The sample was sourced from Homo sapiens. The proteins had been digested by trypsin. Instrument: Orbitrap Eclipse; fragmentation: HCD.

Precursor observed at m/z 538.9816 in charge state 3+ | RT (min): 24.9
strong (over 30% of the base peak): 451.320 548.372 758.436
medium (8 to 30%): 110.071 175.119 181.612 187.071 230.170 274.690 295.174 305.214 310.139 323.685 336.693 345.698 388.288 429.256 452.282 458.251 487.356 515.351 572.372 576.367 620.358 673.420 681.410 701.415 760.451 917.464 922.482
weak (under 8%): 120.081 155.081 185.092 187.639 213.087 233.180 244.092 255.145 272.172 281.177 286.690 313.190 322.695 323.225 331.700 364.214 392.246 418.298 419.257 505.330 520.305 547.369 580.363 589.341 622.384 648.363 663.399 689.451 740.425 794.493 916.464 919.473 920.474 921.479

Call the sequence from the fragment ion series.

A precursor at m/z 538.9816 with charge 3+ means a neutral mass of 1613.923 Da.

y ladder (C-terminus first), start = water + proton (19.018):
y1 451.320: +432.302 = K(+304.21)
y2 548.372: +97.052 = P
y3 663.399: +115.027 = D
y4 760.451: +97.052 = P
Beyond the last y ion, up to the whole peptide (MH+): 854.48 = an unread stretch

Reading from the N-terminal end, the b series starts at a proton (1.007):
b2 515.351: +514.344 = a gap that could be L/I + P, after taking off the terminal +304.21
b3 572.372: +57.021 = G
b4 701.415: +129.043 = E
b5 758.436: +57.021 = G

The complement of y 760.451 lies 97.05 from b 758.436: P

Reading, N- to C-terminus: (514.344 Da)GEGPPDPK[+304.2071] (unresolved stretches are given as masses).

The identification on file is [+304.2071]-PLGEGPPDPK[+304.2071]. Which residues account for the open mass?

- [+304.2071]-PL: calculated 514.344, observed 514.344
Calculated mass 1613.927 Da; observed 1613.923 Da.

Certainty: almost certain
Fragment annotation: 451.320 y1, 548.372 y2, 274.690 y2^2+, 663.399 y3, 760.451 y4, 429.256 y5^2+, 515.351 b2, 572.372 b3, 701.415 b4, 758.436 b5, 740.425 b5-H2O, 487.356 a2, 673.420 a4, 155.081 internal-GP, 185.092 internal-PD-CO, 187.071 internal-GE, 213.087 internal-PD, 244.092 internal-GEG, 310.139 internal-PPD, 305.214 whole tag